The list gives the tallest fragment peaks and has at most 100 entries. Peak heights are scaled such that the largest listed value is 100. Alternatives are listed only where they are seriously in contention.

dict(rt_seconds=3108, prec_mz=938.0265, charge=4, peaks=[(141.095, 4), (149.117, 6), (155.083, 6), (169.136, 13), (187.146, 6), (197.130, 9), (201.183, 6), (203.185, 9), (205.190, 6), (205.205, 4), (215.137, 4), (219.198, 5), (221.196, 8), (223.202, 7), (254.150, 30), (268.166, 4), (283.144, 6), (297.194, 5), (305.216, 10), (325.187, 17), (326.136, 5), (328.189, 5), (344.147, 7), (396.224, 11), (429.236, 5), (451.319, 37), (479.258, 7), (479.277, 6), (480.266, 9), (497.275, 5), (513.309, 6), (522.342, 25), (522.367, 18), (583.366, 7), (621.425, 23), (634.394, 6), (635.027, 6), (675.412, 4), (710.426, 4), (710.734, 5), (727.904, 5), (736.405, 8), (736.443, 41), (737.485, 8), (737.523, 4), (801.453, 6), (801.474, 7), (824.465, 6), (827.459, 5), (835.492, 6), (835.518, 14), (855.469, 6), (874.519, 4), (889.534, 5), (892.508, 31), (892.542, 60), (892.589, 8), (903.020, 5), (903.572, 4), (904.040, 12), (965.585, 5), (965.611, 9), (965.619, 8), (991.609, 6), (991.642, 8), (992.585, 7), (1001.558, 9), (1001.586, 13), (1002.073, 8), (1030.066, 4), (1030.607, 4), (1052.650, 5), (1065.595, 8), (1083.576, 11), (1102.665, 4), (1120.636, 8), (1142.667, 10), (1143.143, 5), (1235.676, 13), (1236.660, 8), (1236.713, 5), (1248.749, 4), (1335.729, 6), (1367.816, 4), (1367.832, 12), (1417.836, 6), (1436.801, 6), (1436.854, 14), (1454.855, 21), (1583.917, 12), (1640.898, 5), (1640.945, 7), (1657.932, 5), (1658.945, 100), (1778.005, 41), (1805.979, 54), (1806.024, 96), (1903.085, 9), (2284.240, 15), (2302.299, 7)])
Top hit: [+304.2054]-K[+304.2054]LDSLTTSFGFPVGAATLVDEVGVDVAK[+304.2054] [very strong, 99%]
Modifications: an iTRAQ 8-plex tag on the N-terminus, an iTRAQ 8-plex tag on K1 and an iTRAQ 8-plex tag on K28 | Theoretical neutral mass: 3748.1067 Da | Share of listed intensity explained: 56% | Bonds covered: 21 of 27 | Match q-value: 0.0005 | Protein: enoyl-CoA hydratase (HADHA, A0ABI7XMS2) | Protein positions: 570-597 | Residues whose order the peaks leave open: L2-D3, G14-A15, A16-T17, L18-V19, V26-A27
Peak identities:
* 1658.945 = b10
* 1806.024 = b11
* 892.542 = y6
* 736.443 = y4
* 451.319 = y1
* 254.150 = PVG internal
* 621.425 = y3
* 1454.855 = b8
* 325.187 = PVGA internal
* 2284.240 = b17-H2O
* 835.518 = y5
* 1436.854 = b8-H2O
* 1001.586 = b13 2+
* 1235.676 = y9
* 1583.917 = b9-H2O
* 1367.832 = b7
* 396.224 = PVGAA internal
* 1903.085 = b12
* 965.619 = b3
* 1065.595 = b15 2+
* 1120.636 = y8
* 801.474 = b9 2+
* 992.585 = b13-H2O 2+
* 1640.945 = b10-H2O
* 344.147 = VDE internal
* 583.366 = b5 2+
* 2302.299 = b17
* 801.453 = y13-H2O 2+
* 991.609 = y7
* 429.236 = LDSL internal
* 497.275 = PVGAAT internal
* 1052.650 = b4
* 1640.898 = b27-H2O 2+
* 326.136 = VDE-H2O internal
* 328.189 = LVD internal
* 1143.143 = b17-NH3 2+
* 737.523 = b1
* 215.137 = LT internal
* 874.519 = y6-H2O
* 675.412 = b7-H2O 2+

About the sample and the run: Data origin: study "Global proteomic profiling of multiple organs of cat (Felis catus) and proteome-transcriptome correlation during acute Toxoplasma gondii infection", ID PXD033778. Derived from Felis catus. Conditions of this sample: time: 7 days post-infection. For digestion, trypsin was used. These spectra were measured on TripleTOF 5600.